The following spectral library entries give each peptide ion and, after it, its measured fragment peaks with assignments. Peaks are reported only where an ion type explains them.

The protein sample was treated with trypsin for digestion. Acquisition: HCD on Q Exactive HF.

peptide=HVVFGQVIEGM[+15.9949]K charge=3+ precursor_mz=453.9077
  (102.055, 12) "imm(E)"
  (110.071, 29) "imm(H)"
  (120.080, 100) "imm(F)"
  (129.102, 82) "y1-H2O"
  (130.086, 49) "y1-NH3"
  (147.112, 77) "y1"
  (209.139, 10) "a2"
  (237.133, 16) "b2"
  (287.170, 15) "y3-CH4SO"
  (318.192, 10) "b3-H2O"
  (336.201, 23) "b3"
  (351.167, 16) "y3"
  (416.211, 18) "y4-CH4SO"
  (480.210, 25) "y4"
  (483.269, 22) "b4"
  (529.296, 18) "y5-CH4SO"
  (593.292, 19) "y5"
  (668.347, 26) "b6"
  (692.359, 10) "y6"
Confidence: firm, 99%

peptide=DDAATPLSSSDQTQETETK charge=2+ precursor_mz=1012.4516
  (147.113, 7) "y1"
  (171.113, 5) "TP-CO internal"
  (173.092, 15) "AT internal"
  (183.149, 36) "PL-CO internal"
  (199.107, 5) "TP internal"
  (203.066, 8) "a2"
  (211.144, 22) "PL internal"
  (226.118, 8) "AAT-H2O internal"
  (231.061, 33) "b2"
  (244.129, 14) "AAT internal"
  (248.160, 23) "y2"
  (258.108, 9) "QE internal"
  (274.103, 12) "a3"
  (284.087, 6) "b3-H2O"
  (298.176, 15) "PLS internal"
  (312.192, 7) "TPL internal"
  (355.124, 8) "b4-H2O"
  (359.192, 7) "y3-H2O"
  (373.135, 65) "b4"
  (377.202, 7) "y3"
  (446.188, 6) "a5"
  (456.172, 31) "b5-H2O"
  (474.183, 41) "b5"
  (478.250, 23) "y4"
  (553.225, 11) "b6-H2O"
  (587.267, 8) "PLSSSD internal"
  (607.293, 15) "y5"
  (666.310, 6) "b7-H2O"
  (718.326, 6) "y6-NH3"
  (735.351, 14) "y6"
  (766.857, 12) "y14-H2O++"
  (775.862, 51) "y14++"
  (817.379, 7) "y15-H2O++"
  (826.386, 15) "y15++"
  (836.399, 21) "y7"
  (947.435, 8) "y8-NH3"
  (964.457, 19) "y8"
  (1079.483, 13) "y9"
  (1166.516, 26) "y10"
  (1253.549, 34) "y11"
  (1340.580, 59) "y12"
  (1453.664, 13) "y13"
  (1532.709, 12) "y14-H2O"
  (1550.718, 100) "y14"
  (1651.761, 8) "y15"
Confidence: firm, 99%

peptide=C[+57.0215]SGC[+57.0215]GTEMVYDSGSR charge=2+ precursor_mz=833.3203
  (133.043, 27) "a1"
  (136.076, 12) "imm(Y)"
  (175.119, 21) "y1"
  (218.060, 9) "GC[+57.0215] internal"
  (220.075, 44) "a2"
  (230.060, 7) "b2-H2O"
  (248.070, 37) "b2"
  (261.090, 4) "EM internal"
  (287.081, 29) "b3-H2O"
  (305.091, 47) "b3"
  (319.173, 10) "y3"
  (389.177, 4) "y4-NH3"
  (406.204, 89) "y4"
  (437.126, 15) "a4"
  (465.122, 11) "b4"
  (521.232, 43) "y5"
  (605.180, 6) "b6-H2O"
  (684.295, 100) "y6"
  (734.223, 9) "b7-H2O"
  (752.236, 6) "b7"
  (783.364, 50) "y7"
  (824.315, 9) "precursor-H2O++"
  (883.277, 5) "b8"
  (914.403, 67) "y8"
  (964.335, 4) "b9-H2O"
  (1025.438, 5) "y9-H2O"
  (1026.450, 5) "y9-H2O isotope"
  (1043.446, 50) "y9"
  (1144.495, 34) "y10"
  (1183.505, 11) "y11-H2O"
  (1201.514, 79) "y11"
  (1361.537, 17) "y12"
  (1400.564, 7) "y13-H2O"
  (1401.536, 4) "y13-NH3"
  (1418.565, 27) "y13"
Confidence: firm, 99%

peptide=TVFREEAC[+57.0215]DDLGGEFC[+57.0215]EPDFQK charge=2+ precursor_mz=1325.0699
  (120.081, 14) "imm(F)"
  (129.102, 11) "y1-H2O"
  (130.086, 5) "y1-NH3"
  (147.112, 11) "y1"
  (213.086, 17) "PD internal"
  (227.102, 4) "EP internal"
  (257.159, 10) "y2-H2O"
  (258.144, 15) "y2-NH3"
  (275.170, 13) "y2"
  (290.079, 4) "C[+57.0215]E internal"
  (360.155, 7) "PDF internal"
  (422.238, 43) "y3"
  (488.211, 15) "PDFQ internal"
  (504.289, 5) "b4"
  (616.307, 7) "b5-NH3"
  (634.317, 100) "y5"
  (745.349, 10) "b6-NH3"
  (762.375, 15) "b6"
  (833.413, 9) "b7"
  (923.392, 10) "y7"
  (993.443, 10) "b8"
  (1070.457, 18) "y8"
  (1108.468, 31) "b9"
  (1223.495, 51) "b10"
  (1313.549, 7) "y11"
  (1314.543, 7) "y11 isotope"
  (1316.047, 9) "precursor-H2O++"
  (1336.586, 21) "b11"
  (1393.598, 6) "b12"
  (1426.619, 9) "y12"
  (1541.644, 8) "y13"
  (1551.670, 5) "a14"
  (1579.663, 15) "b14"
  (2015.801, 7) "b17"
Confidence: firm, 99%